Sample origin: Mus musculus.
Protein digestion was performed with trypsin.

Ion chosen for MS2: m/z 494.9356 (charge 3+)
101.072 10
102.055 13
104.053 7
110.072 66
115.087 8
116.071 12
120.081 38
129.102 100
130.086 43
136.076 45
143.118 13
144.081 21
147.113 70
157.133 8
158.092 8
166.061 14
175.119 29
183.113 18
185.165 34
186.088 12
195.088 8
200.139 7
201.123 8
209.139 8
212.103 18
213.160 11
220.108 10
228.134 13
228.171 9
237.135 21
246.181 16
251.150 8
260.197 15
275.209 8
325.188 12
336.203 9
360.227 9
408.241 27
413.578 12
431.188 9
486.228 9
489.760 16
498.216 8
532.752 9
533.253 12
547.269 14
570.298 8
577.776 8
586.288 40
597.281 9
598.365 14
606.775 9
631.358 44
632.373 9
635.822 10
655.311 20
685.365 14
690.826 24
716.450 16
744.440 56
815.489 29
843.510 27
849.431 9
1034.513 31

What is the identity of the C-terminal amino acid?
Lysine, symbol K.

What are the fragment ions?
101.072 immonium Q, 104.053 immonium M, 110.072 immonium H, 129.102 y1-H2O, 130.086 y1-NH3, 147.113 y1, 185.165 a2, 213.160 b2, 260.197 y2, 336.203 int(VVH), 577.776 y10-NH3++, 586.288 y10++, 632.373 y5, 635.822 y11++, 849.431 y7, 1034.513 y9

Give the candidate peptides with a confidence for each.
IVVHGQGC(cam)QMLLK, 99%

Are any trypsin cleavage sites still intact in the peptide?
No missed sites.